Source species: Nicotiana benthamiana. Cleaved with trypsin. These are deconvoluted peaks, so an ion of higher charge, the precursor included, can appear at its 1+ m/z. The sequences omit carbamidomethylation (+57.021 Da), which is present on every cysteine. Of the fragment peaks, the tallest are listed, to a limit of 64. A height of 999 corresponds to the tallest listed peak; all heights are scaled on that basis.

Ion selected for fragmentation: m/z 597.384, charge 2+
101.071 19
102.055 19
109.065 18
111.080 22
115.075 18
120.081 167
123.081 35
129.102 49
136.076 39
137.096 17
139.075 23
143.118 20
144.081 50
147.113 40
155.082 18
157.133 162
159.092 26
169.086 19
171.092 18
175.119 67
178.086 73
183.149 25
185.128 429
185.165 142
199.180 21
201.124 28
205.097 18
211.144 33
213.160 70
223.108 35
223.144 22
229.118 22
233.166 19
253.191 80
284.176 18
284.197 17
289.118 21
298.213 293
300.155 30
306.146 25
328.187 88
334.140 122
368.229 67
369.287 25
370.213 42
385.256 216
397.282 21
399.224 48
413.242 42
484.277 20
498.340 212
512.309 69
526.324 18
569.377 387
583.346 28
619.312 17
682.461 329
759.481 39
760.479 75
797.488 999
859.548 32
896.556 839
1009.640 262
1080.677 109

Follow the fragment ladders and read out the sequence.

The neutral mass of the precursor (m/z 597.384, 2+) is 1192.753 Da.

y series from the C-terminal end, starting value H2O + H+ (19.018):
y1 175.119: +156.101 = R
y3 385.256: +210.137 = perhaps L/I + P (order unknown)
y4 498.340: +113.084 = L/I
y5 569.377: +71.037 = A
y6 682.461: +113.084 = L/I
y7 797.488: +115.027 = D
y8 896.556: +99.068 = V
y9 1009.640: +113.084 = L/I
y10 1080.677: +71.037 = A
Subtracting the last y ion from MH+: 113.08 = L/I

The b ions, taken from the N-terminus, build up from a proton (1.007):
b2 185.128: +184.121 = perhaps A + L/I (order unknown)
b3 298.213: +113.085 = L/I
b4 397.282: +99.069 = V
b5 512.309: +115.027 = D

Combined: LALVDLAL{210.137}R. These steps give only the mass of each gap. Each L may be isoleucine.

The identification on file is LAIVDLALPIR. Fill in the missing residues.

PI weighs 210.137, for the gap of 210.137.
Calculated mass 1192.754 Da; observed 1192.753 Da.

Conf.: 0.99
Peak labels: a2 157.133 | y1 175.119 | LP-CO internal 183.149 | b2 185.128 | IV-CO internal 185.165 | DL-CO internal 201.124 | LP internal 211.144 | IV internal 213.160 | DL internal 229.118 | AIV internal 284.197 | b3 298.213 | DLA internal 300.155 | IVD internal 328.187 | y3-NH3 368.229 | a4 369.287 | y3 385.256 | b4 397.282 | AIVD internal 399.224 | DLAL internal 413.242 | y4 498.340 | b5 512.309 | y5 569.377 | y6 682.461 | y7 797.488 | y8 896.556 | y9 1009.640 | y10 1080.677